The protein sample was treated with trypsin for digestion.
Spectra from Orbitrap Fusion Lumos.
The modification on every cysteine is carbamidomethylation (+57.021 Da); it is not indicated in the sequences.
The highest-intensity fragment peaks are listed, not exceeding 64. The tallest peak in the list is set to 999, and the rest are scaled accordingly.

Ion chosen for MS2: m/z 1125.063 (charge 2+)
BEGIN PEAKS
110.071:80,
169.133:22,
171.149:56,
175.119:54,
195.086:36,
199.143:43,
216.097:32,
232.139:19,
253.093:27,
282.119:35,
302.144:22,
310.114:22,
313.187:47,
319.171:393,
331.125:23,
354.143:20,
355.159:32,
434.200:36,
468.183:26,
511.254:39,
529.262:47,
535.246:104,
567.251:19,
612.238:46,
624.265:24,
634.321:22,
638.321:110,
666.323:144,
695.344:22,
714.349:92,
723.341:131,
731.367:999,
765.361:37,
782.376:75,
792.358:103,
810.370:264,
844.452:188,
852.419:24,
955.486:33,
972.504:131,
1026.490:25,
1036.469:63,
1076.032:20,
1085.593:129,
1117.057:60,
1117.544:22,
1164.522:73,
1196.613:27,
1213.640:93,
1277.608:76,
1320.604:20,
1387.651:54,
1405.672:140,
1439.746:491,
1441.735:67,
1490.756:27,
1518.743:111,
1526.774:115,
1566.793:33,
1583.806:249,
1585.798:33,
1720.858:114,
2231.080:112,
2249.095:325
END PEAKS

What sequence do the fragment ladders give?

Taking the precursor at m/z 1125.063 with its charge of 2+, we get a neutral mass of 2248.111 Da.

The y-ion series, read from the C-terminus, with a start of 19.018 (water plus a proton):
y1 175.119: +156.101 = R
y2 232.139: +57.020 = G
y3 319.171: +87.032 = S
y4 434.200: +115.029 = D
y5 535.246: +101.046 = T
y6 634.321: +99.075 = V
y7 731.367: +97.046 = P
y8 844.452: +113.085 = L/I
y9 972.504: +128.052 = Q
y10 1085.593: +113.089 = L/I
y11 1213.640: +128.047 = Q
y13 1439.746: +226.106 = a gap (could be E + P, in either order)
y14 1526.774: +87.028 = S
y15 1583.806: +57.032 = G
y16 1720.858: +137.052 = H
Whole peptide (MH+) minus the last y ion: 528.26 = an unresolved gap

b ions: N-terminus first, starting mass one proton (1.007):
b2 199.143: +198.136 = a mass that would fit V + V
b3 313.187: +114.044 = N
b5 529.262: +216.075 = a gap (could be D + T, or E + S, in either order)
b6 666.323: +137.061 = H
b7 723.341: +57.018 = G
b8 810.370: +87.029 = S
b10 1036.469: +226.099 = a gap (could be E + P, in either order)
b11 1164.522: +128.053 = Q
b12 1277.608: +113.086 = L/I
b13 1405.672: +128.064 = Q
b14 1518.743: +113.071 = L/I

These steps get as far as <gap 198.136>N<gap 216.075>HGS<gap 226.099>QLQLPVTDSGR, leaving the gaps open. Any L could be I.

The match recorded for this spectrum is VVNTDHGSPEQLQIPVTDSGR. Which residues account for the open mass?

VV accounts for the 198.136 gap (calc. 198.137).
TD accounts for the 216.075 gap (calc. 216.075).
PE accounts for the 226.099 gap (calc. 226.095).
The whole peptide comes to 2248.108 Da, against 2248.111 measured.

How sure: 99%
Fragment annotation:
  110.07 immonium H
  171.15 a2
  175.12 y1
  195.09 int HG
  199.14 b2
  216.10 int NT
  232.14 y2
  253.09 int DH
  282.12 int HGS
  302.14 y3-NH3
  310.11 int DHG
  313.19 b3
  319.17 y3
  331.13 int NTD
  354.14 int TDH
  355.16 int PEQ
  434.20 y4
  468.18 int NTDH
  511.25 b5-H2O
  529.26 b5
  535.25 y5
  634.32 y6
  638.32 a6
  666.32 b6
  695.34 a7
  714.35 y7-NH3
  723.34 b7
  731.37 y7
  782.38 a8
  792.36 b8-H2O
  810.37 b8
  844.45 y8
  852.42 y16-NH3++
  955.49 y9-NH3
  972.50 y9
  1036.47 b10
  1085.59 y10
  1164.52 b11
  1196.61 y11-NH3
  1213.64 y11
  1277.61 b12
  1387.65 b13-H2O
  1405.67 b13
  1439.75 y13
  1490.76 a14
  1518.74 b14
  1526.77 y14
  1566.79 y15-NH3
  1583.81 y15
  1720.86 y16